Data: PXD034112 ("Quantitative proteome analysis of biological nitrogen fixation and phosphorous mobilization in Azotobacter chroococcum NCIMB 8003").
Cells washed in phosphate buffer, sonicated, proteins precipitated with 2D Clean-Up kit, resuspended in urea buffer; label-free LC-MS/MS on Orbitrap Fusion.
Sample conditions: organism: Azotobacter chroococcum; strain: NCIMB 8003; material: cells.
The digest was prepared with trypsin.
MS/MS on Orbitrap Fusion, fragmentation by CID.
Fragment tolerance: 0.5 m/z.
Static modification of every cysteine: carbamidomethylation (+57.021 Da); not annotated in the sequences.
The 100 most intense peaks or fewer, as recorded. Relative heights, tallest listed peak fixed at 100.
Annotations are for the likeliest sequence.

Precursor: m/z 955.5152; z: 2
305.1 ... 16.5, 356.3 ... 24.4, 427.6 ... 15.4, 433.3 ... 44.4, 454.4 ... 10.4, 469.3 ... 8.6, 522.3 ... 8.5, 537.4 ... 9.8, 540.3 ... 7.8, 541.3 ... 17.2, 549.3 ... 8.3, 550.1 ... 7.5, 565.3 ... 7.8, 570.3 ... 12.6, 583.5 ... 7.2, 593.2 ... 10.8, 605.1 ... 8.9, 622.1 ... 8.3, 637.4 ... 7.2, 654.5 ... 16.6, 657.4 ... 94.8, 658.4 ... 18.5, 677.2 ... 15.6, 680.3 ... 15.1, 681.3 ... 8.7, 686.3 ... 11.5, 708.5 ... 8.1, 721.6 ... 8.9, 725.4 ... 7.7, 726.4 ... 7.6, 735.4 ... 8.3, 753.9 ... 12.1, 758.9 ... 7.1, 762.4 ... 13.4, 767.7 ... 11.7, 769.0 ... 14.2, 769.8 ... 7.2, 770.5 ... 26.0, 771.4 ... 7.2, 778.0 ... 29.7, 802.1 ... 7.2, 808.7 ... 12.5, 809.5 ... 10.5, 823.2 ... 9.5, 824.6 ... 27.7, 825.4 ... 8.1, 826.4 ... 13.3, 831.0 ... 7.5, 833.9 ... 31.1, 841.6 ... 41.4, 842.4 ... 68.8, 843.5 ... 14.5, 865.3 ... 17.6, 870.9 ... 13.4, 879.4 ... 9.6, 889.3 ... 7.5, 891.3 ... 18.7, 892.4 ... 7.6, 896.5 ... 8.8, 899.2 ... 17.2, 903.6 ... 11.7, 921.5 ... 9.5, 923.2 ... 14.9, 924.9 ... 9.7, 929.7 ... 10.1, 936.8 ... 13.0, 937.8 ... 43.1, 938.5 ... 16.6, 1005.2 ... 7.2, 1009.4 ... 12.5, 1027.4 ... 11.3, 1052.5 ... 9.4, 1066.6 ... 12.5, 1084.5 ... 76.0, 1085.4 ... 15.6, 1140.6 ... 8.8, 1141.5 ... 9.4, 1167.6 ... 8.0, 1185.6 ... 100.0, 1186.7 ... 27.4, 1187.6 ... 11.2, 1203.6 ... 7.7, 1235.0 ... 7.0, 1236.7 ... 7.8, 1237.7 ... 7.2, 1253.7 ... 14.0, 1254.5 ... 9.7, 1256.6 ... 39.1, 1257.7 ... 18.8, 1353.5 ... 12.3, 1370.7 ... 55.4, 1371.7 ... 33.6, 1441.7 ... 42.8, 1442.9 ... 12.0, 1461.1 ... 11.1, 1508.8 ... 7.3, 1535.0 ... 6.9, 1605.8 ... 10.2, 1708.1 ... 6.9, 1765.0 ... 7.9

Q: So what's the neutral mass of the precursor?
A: By the relation M = (m/z − 1.00728) × 2, M is 1909.016 Da.

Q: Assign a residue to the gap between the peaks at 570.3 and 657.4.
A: A residue mass of 87.0, that of serine (S), matches the observed gap of 87.1.

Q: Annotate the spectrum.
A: 1185.6 -> y13, 657.4 -> y7, 1084.5 -> y12, 842.4 -> y18^2, 1370.7 -> y15, 433.3 -> y5, 1441.7 -> y16, 841.6 -> y9, 1256.6 -> y14, 1371.7 -> y15+i, 778.0 -> y17^2, 1186.7 -> y13+i, 770.5 -> y8, 356.3 -> b3, 1257.7 -> y14+i, 658.4 -> y7+i, 899.2 -> y19^2, 654.5 -> b6, 938.5 -> y10-H2O, 305.1 -> y3, 1085.4 -> y12+i, 1253.7 -> b13, 826.4 -> b8, 570.3 -> y6, 1066.6 -> y12-H2O, 1605.8 -> b17, 1254.5 -> b13+i, 1052.5 -> b11-NH3, 721.6 -> y16^2, 1140.6 -> b12, 469.3 -> b4, 522.3 -> b5-H2O, 708.5 -> b7-NH3, 1236.7 -> b13-NH3, 540.3 -> b5, 725.4 -> b7, 771.4 -> y8+i, 1237.7 -> b13-NH3+i, 637.4 -> b6-NH3, 1535.0 -> b16

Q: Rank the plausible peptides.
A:
#1 LIEIANATGADAISHGATGK - 99%